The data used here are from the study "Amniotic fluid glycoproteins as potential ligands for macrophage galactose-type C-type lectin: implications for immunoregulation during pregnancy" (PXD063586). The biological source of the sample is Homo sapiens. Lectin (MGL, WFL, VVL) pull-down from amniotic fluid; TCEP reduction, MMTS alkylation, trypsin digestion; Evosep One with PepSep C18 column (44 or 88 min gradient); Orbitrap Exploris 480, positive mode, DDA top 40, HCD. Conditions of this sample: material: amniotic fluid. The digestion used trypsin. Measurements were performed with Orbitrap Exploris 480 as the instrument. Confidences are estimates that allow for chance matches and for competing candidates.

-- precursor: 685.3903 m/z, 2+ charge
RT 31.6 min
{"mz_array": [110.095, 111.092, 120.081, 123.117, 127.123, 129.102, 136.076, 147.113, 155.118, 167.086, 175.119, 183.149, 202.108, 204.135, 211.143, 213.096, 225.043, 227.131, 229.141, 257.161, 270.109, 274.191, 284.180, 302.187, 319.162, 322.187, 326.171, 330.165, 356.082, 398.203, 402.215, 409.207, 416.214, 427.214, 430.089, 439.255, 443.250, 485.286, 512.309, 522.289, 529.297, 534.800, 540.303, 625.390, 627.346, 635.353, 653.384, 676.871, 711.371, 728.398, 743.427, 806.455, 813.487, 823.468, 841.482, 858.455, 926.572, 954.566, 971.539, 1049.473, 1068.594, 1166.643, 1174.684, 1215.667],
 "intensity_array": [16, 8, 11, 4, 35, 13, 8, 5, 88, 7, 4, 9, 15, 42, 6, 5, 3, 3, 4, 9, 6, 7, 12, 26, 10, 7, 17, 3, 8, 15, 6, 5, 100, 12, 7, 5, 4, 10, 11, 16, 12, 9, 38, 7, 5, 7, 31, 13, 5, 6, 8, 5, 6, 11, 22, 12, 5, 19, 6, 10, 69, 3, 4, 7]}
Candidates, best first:
1. (+26.02)-KFPLDTLIPDGK (confidence 0.90)
Calculated monoisotopic mass: 1368.7653 Da | Precursor error: +0.5 ppm | Share of listed intensity explained: 77% | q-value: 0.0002 | Protein match: Vascular endothelial growth factor receptor 1 (FLT1, P17948) | Precursor neutral mass: 1368.766 Da
Fragment assignments: 120.081 [immonium F]; 127.123 [a1+]; 129.102 [y1-H2O+]; 147.113 [y1+]; 155.118 [b1+]; 183.149 [internal PL-CO]; 204.135 [y2+]; 211.143 [internal PL]; 270.109 [internal PDG]; 274.191 [a2+]; 302.187 [b2+]; 319.162 [y3+]; 326.171 [internal PLD]; 330.165 [internal LDT]; 398.203 [y4-H2O+]; 416.214 [y4+]; 439.255 [internal LIPD]; 443.250 [internal LDTL]; 529.297 [y5+]; 534.800 [y10++]; 540.303 [internal PLDTL]; 627.346 [b5+]; 653.384 [internal PLDTLI]; 676.871 [precursor-NH3++]; 711.371 [b6-NH3+]; 728.398 [b6+]; 743.427 [y7+]; 813.487 [a7+]; 823.468 [b7-H2O+]; 841.482 [b7+]; 858.455 [y8+]; 926.572 [a8+]; 954.566 [b8+]; 971.539 [y9+]; 1068.594 [y10+]; 1166.643 [b10+]; 1215.667 [y11+]